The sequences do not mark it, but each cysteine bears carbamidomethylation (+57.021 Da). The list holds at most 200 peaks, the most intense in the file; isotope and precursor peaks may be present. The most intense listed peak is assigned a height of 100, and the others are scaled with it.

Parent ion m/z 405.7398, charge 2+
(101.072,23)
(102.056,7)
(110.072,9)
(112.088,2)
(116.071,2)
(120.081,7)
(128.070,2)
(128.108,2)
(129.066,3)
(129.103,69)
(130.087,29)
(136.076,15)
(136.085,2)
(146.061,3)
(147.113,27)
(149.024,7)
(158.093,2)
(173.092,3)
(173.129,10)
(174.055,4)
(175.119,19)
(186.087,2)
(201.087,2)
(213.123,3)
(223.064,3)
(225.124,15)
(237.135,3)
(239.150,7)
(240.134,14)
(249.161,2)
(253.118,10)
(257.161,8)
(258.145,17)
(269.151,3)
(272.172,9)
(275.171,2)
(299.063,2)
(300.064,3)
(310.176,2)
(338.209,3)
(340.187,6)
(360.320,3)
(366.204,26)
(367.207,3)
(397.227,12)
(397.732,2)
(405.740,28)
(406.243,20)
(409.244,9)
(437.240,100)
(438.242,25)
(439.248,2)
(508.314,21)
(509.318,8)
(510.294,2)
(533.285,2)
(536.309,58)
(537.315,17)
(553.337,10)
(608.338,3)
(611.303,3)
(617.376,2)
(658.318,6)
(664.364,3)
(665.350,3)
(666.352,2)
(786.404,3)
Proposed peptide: [+26.0157]-PELAVQK, good
Mods: an acetaldehyde adduct on the N-terminus | Monoisotopic mass: 809.4647 Da | Mass error: +0.4 ppm | Matched intensity: 74% | Bonds covered: 5 of 6 | Protein: 26S proteasome non-ATPase regulatory subunit 7 (PSMD7, P51665) | Location: 2-8 | Protein's organism: Homo sapiens
Peak labels: 101.072: Q immonium; 102.056: E immonium; 129.103: y1-H2O; 130.087: y1-NH3; 147.113: y1; 225.124: a2; 253.118: b2; 257.161: y2-H2O; 258.145: y2-NH3; 275.171: y2; 338.209: a3; 366.204: b3; 367.207: b3 M+1; 397.227: precursor-NH3^2; 397.732: precursor-NH3^2 M+1; 405.740: precursor^2; 406.243: precursor^2 M+1; 409.244: a4; 437.240: b4; 438.242: b4 M+1; 439.248: b4 M+2; 508.314: a5; 509.318: a5 M+1; 536.309: b5; 537.315: b5 M+1; 664.364: b6

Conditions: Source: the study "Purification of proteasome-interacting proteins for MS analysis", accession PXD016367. Species: Homo sapiens. Experimental condition: strain: HCT116; material: cells; genotype: PSMD6-EGFP-3xFLAG knock-in (homozygous); treatment: formaldehyde cross-linking 0.2%; extract: anti-FLAG pull-down, FLAG peptide elution. Enzymatic digestion was performed using trypsin. The mass spectrometer used was Q Exactive, with HCD as the fragmentation method.